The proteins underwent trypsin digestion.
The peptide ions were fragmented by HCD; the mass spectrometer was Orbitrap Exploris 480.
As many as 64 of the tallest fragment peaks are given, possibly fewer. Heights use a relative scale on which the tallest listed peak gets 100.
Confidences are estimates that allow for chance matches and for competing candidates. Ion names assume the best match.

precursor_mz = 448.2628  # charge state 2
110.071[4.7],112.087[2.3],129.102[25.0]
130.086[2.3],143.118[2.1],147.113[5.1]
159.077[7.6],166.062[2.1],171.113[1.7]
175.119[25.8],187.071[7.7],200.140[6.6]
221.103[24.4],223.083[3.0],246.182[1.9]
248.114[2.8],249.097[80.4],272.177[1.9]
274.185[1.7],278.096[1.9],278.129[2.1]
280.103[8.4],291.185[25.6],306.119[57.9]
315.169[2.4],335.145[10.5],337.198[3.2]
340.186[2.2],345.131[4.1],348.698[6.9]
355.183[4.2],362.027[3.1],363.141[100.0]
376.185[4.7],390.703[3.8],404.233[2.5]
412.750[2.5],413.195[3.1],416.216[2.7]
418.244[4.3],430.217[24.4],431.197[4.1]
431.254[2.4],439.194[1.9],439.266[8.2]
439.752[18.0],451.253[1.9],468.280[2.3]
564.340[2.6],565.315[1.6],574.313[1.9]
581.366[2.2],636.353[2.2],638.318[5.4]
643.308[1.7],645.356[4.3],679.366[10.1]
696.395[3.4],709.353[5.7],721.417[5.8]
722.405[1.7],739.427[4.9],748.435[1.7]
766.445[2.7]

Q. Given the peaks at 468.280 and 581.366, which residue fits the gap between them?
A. That is a gap of 113.086, so it matches leucine or isoleucine (L/I) (residue mass 113.084).

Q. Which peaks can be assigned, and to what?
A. 175.119 = y1, 291.185 = y4^2, 439.752 = p-NH3^2, 679.366 = y5-NH3, 439.266 = p-H2O^2, 348.698 = y5^2, 200.140 = b2, 721.417 = b6, 110.071 = imm H, 696.395 = y5, 564.340 = y4-NH3, 404.233 = y6-NH3^2, 412.750 = y6^2, 315.169 = b3, 112.087 = imm R-NH3, 468.280 = y3, 581.366 = y4, 340.186 = y5-NH3^2, 451.253 = y3-NH3, 565.315 = b5

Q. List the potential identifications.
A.
#1 AKDLHRR (confidence 90%)

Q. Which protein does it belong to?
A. Excinuclease ABC C subunit domain protein (Amuc_1237, B2URH7), residues 14 to 20.

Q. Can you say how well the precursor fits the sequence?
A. The m/z should be 448.2647 in theory, so the error is -4.2 ppm.

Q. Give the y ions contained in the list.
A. y1, y3, y4, y5 and y6.